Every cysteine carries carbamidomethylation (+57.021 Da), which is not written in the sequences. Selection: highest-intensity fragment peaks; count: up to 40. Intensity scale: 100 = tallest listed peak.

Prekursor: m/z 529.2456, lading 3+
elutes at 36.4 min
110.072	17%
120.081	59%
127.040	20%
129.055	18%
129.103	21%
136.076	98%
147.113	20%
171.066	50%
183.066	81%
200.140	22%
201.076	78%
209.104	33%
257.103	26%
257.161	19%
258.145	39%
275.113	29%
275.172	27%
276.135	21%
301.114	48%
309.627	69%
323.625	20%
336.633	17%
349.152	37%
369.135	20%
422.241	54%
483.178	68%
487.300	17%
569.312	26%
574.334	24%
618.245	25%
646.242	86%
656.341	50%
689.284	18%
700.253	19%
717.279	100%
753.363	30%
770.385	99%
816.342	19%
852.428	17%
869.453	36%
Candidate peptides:
* AHCNYAVNSFFQK (near certain, 99%)
PTMs: only the fixed ones | Chemical formula: C71H100N20O20S | Monoisotopic mass: 1584.7143 Da | Precursor error: +0.4 ppm | Backbone bonds with an ion: 11 of 12 | Order not shown by the fragments: A1-H2
Fragment ions: imm(H) = 110.072, imm(F) = 120.081, y1-H2O = 129.103, imm(Y) = 136.076, y1 = 147.113, b2 = 209.104, y2-H2O = 257.161, y2-NH3 = 258.145, y2 = 275.172, internal FQ = 276.135, b5++ = 323.625, internal NYA = 349.152, b3 = 369.135, y3 = 422.241, b4 = 483.178, y4 = 569.312, a5 = 618.245, b5 = 646.242, y5 = 656.341, a6 = 689.284, b6-NH3 = 700.253, b6 = 717.279, y6-NH3 = 753.363, y6 = 770.385, b7 = 816.342, y7-NH3 = 852.428, y7 = 869.453

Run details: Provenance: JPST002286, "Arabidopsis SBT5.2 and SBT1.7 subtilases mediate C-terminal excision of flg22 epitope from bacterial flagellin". The sample: organism: Arabidopsis thaliana; strain: Columbia; material: submerged culture medium; genotype: wild type; medium: B5 liquid medium with 1% sucrose; extract: Lys-C/trypsin digest. The peptides result from digestion with trypsin. Instrument: Q Exactive; fragmentation: HCD.